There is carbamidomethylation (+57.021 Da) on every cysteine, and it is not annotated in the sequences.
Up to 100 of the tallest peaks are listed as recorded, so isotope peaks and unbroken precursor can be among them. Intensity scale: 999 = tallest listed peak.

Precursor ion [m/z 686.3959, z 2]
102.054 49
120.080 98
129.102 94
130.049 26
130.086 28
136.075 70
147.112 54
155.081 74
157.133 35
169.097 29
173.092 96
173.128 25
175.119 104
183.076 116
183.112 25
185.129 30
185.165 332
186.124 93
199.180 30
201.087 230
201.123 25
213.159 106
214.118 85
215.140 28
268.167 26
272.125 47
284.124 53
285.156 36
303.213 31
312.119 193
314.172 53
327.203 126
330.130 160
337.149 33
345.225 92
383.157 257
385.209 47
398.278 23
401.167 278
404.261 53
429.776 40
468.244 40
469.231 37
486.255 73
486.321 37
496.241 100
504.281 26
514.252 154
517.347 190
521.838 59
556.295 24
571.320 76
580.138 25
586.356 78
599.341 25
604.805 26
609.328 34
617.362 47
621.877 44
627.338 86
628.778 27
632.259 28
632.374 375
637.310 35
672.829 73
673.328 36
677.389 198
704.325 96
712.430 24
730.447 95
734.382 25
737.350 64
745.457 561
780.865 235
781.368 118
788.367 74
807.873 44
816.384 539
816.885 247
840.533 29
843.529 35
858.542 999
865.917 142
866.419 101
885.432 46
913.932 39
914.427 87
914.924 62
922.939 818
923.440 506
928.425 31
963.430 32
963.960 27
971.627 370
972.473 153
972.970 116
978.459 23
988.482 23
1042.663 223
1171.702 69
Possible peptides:
- EAEAILLDITRK (almost certain, 99%)
Modifications: none
Formula: C60H106N16O20
Intensity explained: 49%
Cleavages seen: 11 of 11
Precursor neutral mass: 1370.777 Da
Order not fixed by the main ion series: none
Peak labels:
* 147.112 = y_1
* 303.213 = y_2
* 404.261 = y_3
* 517.347 = y_4
* 632.374 = y_5
* 745.457 = y_6
* 858.542 = y_7
* 429.776 = y_7++
* 971.627 = y_8
* 486.321 = y_8++
* 1042.663 = y_9
* 521.838 = y_9++
* 1171.702 = y_10
* 586.356 = y_10++
* 621.877 = y_11++
* 201.087 = b_2
* 330.130 = b_3
* 401.167 = b_4
* 514.252 = b_5
* 627.338 = b_6
* 129.102 = y_1-H2O
* 130.086 = y_1-NH3
* 840.533 = y_7-H2O
* 183.076 = b_2-H2O
* 312.119 = b_3-H2O
* 383.157 = b_4-H2O
* 496.241 = b_5-H2O
* 609.328 = b_6-H2O
* 102.054 = a_1
* 173.092 = a_2
* 486.255 = a_5
* 599.341 = a_6
* 677.389 = prec-H2O++
* 157.133 = int(AI-CO)
* 185.129 = int(AI)
* 215.140 = int(IT)
* 272.125 = int(AEA)
* 314.172 = int(EAI)
* 385.209 = int(AEAI)

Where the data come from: The biological source of the sample is Lathyrus oleraceus. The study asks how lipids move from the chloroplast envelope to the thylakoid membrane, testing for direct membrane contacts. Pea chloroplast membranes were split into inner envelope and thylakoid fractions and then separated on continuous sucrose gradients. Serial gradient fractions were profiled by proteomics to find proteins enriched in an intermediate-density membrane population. Experimental condition: material: chloroplast membrane fraction; extract: sucrose gradient membrane fraction, in-gel tryptic digest. Peptides were produced with trypsin as the protease. The measurements were made on Orbitrap Eclipse.